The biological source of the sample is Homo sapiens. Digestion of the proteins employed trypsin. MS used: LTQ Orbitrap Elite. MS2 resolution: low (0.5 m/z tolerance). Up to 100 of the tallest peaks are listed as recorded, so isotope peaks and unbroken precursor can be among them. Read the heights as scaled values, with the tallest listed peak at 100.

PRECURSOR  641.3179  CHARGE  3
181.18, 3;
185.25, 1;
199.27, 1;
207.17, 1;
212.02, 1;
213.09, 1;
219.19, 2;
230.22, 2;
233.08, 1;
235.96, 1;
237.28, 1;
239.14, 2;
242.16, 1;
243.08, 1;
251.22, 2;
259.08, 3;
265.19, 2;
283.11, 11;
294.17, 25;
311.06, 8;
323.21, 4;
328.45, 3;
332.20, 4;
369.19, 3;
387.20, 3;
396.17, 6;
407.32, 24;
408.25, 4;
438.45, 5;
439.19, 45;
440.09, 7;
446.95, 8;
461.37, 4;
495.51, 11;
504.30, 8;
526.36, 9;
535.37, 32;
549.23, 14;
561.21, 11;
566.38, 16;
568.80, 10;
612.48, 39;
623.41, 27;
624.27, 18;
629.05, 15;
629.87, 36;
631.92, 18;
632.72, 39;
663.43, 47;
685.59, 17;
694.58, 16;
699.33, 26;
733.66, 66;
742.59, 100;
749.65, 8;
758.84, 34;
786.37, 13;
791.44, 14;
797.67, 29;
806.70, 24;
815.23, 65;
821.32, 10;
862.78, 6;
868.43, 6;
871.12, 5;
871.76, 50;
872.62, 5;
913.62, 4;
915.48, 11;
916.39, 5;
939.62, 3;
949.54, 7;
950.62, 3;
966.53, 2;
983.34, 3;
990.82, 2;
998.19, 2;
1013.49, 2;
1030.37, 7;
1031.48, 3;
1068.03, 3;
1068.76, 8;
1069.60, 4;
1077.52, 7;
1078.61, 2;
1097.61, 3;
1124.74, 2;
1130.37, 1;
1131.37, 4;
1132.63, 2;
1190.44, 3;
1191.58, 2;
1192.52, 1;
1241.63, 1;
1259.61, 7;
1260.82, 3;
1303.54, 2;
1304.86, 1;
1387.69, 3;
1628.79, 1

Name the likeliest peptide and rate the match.
FYQPYSEDTQQQIIR(+6) (99%)

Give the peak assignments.
- y1, 181.18
- y2, 294.17
- y3, 407.32
- y4, 535.37
- y5, 663.43
- y5²⁺, 332.20
- y6, 791.44
- y6²⁺, 396.17
- y7²⁺, 446.95
- y8²⁺, 504.30
- y9²⁺, 568.80
- y10²⁺, 612.48
- y12²⁺, 742.59
- y13²⁺, 806.70
- b2, 311.06
- b3, 439.19
- b5, 699.33
- b6, 786.37
- b7, 915.48
- b8, 1030.37
- b9, 1131.37
- b9²⁺, 566.38
- b10, 1259.61
- b11, 1387.69
- b11²⁺, 694.58
- b13, 1628.79
- b13²⁺, 815.23
- b14²⁺, 871.76
- y8-H2O²⁺, 495.51
- a2, 283.11
- b11-H2O²⁺ or y11-NH3²⁺, 685.59
- y3 13C, 408.25
- b3 13C, 440.09
- b7 13C, 916.39
- b8 13C, 1031.48

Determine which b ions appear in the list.
b2, b3, b5, b6, b7, b8, b9, b10, b11, b13 and b14.

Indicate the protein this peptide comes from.
AP-3 complex subunit sigma-1 (AP3S1, Q92572), residues 19 to 33.

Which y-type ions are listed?
y1, y2, y3, y4, y5, y6, y7, y8, y9, y10, y12 and y13.

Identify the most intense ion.
Peak m/z 742.59 -> y12²⁺: the last 12 residues (PYSEDTQQQIIR), charge 2+.